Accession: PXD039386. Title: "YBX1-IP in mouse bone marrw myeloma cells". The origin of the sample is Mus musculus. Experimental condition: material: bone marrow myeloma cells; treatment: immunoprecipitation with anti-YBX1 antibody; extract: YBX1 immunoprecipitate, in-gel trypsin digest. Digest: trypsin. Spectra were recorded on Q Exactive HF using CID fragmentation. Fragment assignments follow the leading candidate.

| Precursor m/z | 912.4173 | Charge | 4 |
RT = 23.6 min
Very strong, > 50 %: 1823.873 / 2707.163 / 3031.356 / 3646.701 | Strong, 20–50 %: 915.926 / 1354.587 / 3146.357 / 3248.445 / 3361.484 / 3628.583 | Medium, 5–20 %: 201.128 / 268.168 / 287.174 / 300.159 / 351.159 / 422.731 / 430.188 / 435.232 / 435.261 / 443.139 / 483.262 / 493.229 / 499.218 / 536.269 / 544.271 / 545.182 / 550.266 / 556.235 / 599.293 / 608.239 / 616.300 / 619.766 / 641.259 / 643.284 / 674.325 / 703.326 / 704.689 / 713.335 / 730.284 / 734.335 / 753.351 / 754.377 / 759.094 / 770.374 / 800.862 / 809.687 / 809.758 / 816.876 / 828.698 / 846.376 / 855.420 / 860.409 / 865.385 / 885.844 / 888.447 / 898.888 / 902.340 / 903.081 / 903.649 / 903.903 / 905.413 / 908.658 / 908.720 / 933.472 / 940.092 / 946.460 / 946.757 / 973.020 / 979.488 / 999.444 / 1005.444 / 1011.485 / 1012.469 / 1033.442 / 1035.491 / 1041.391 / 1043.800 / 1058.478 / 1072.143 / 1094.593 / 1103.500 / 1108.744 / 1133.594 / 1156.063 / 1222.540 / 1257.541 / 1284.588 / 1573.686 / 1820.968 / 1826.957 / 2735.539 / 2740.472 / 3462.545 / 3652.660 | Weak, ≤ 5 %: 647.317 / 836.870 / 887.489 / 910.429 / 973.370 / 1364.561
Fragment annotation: 268.168: b3-H2O | 435.232: y3 | 483.262: b5-H2O | 550.266: y4 | 616.300: b6 | 713.335: b7 | 905.413: y15-H2O++ | 910.429: b18++ | 1284.588: y10 | 1573.686: y28++ | 2707.163: y24 | 3031.356: y27 | 3146.357: y28 | 3361.484: y30
Leading candidate: VSVNTDPVQPQGSSHGNDDLSEVPSSYHYDPYR
Chance of being right: 90%
Next best: none in contention
Precursor error: +4.3 ppm
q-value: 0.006
Source protein: NEDD4-binding protein 2-like 2 (N4bp2, F8VQG7)
Position in protein: 751-783
Protein's organism: Mus musculus
Measured neutral mass: 3645.640 Da
Residues whose order the peaks leave open: V1-V3, N4-T5, V8-Q9, P10-D18, D19-V23, P24-Y29, P31-R33